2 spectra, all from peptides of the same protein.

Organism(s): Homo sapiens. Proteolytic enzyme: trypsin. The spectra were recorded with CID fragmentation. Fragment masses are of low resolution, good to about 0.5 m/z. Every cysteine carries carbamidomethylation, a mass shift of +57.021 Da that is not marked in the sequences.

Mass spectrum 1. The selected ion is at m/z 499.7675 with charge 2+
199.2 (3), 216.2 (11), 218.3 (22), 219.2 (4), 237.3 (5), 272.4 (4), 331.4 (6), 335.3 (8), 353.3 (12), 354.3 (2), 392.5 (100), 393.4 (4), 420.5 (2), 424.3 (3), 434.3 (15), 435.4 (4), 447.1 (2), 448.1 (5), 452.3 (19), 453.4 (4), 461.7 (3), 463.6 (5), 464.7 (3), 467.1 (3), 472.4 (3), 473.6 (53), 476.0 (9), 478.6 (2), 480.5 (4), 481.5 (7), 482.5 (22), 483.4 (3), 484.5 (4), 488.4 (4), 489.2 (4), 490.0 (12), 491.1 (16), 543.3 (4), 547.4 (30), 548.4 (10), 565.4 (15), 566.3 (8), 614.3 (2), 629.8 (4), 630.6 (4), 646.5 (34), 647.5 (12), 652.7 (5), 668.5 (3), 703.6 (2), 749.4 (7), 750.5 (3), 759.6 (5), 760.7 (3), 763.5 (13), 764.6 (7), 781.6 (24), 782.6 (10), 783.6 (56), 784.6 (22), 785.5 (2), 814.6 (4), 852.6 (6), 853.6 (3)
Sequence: SQHVISEAK - 0.99
Ion assignments: 218.3 = y2, 434.3 = y4, 547.4 = y5, 646.5 = y6, 783.6 = y7, 392.5 = y7^2+, 216.2 = b2, 353.3 = b3, 452.3 = b4, 565.4 = b5, 781.6 = b7, 852.6 = b8, 199.2 = b2-17, 335.3 = b3-18, 763.5 = b7-18, 424.3 = a4, 491.1 = p-18^2+, 354.3 = b3 M+1, 453.4 = b4 M+1, 647.5 = y6 M+1, 782.6 = b7 M+1, 784.6 = y7 M+1, 853.6 = b8 M+1

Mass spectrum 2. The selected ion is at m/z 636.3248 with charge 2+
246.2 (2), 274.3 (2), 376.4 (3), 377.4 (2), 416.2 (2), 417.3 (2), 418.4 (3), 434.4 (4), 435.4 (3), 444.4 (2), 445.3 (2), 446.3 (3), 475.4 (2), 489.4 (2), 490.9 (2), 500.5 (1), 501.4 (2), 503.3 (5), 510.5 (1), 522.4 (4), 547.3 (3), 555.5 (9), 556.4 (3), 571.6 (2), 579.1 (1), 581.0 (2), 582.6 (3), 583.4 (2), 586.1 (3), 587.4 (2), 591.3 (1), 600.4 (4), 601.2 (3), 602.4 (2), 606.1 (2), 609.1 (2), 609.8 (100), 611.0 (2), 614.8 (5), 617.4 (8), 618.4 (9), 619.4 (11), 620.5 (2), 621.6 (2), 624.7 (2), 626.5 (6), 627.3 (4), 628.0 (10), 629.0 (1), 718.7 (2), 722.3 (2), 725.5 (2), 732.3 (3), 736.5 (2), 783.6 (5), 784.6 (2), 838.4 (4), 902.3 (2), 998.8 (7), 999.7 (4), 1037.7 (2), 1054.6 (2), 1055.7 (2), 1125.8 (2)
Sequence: CISQHVISEAK - 0.99
Ion assignments: 434.4 = y4, 783.6 = y7, 998.8 = y9, 489.4 = b4, 626.5 = b5, 725.5 = b6, 838.4 = b7, 784.6 = y7 M+1, 999.7 = y9 M+1

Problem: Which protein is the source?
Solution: Latent-transforming growth factor beta-binding protein 4 (LTBP4, Q8N2S1).